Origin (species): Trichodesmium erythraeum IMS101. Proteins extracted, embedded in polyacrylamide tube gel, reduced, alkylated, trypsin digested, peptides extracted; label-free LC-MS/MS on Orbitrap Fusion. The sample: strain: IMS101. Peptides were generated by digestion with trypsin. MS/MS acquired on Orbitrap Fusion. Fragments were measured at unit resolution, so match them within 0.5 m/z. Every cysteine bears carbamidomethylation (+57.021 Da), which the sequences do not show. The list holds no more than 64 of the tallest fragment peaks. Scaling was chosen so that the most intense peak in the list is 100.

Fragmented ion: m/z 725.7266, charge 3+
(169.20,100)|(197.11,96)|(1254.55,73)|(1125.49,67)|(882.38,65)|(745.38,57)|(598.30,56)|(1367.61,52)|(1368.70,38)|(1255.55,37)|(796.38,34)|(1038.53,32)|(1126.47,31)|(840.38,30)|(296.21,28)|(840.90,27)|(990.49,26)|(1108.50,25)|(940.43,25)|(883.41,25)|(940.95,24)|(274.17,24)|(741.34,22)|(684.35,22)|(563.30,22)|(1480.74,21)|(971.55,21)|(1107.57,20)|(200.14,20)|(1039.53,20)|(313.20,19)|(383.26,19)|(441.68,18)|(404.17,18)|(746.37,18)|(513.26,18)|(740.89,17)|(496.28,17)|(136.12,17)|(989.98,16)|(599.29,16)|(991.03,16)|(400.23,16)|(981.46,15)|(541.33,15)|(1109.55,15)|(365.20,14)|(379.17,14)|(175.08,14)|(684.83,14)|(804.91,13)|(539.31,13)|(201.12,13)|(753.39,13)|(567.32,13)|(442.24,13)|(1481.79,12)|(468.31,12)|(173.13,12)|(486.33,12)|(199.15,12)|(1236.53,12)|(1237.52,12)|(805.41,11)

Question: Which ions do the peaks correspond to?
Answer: y1 +R = 175.08, y3 +QT = 404.17, y4 +H = 541.33, y5 +G = 598.30, y6 +F = 745.38, y7 +H = 882.38, y7^2 = 441.68, y8 +V = 981.46, y9 +G = 1038.53, y10 +S = 1125.49, y10^2 = 563.30, y11 +E = 1254.55, y12 +L = 1367.61, y12^2 = 684.35, y13 +L = 1480.74, y13^2 = 741.34, y14^2 +Q = 804.91, y15^2 +A = 840.38, y17^2 +SL = 940.43, y18^2 +V = 990.49, b2 +PV = 197.11, b3 +V = 296.21, b4 +S = 383.26, b5 +L = 496.28, b6 +A = 567.32, y10-18 = 1107.57, y10-17 = 1108.50, y11-18 = 1236.53, b4-18 = 365.20, a2 = 169.20, a5 = 468.31, a6 = 539.31, y5 iso1 = 599.29, y6 iso1 = 746.37, y7 iso1 = 883.41, y10-17 iso1 = 1109.55, y10 iso1 = 1126.47, y11 iso1 = 1255.55, y12 iso1 = 1368.70, y13 iso1 = 1481.79

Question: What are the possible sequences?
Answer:
1) PVVSLAQLLESGVHFGHQTR, almost certain, 99%

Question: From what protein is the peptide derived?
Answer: Small ribosomal subunit protein uS2 (rpsB, Q116Q2), residues 2 to 21.

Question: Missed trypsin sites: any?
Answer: There are none.

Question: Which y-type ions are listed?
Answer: y1, y3, y4, y5, y6, y7, y8, y9, y10, y11, y12, y13, y14, y15, y17 and y18.

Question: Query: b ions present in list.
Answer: b2, b3, b4, b5 and b6.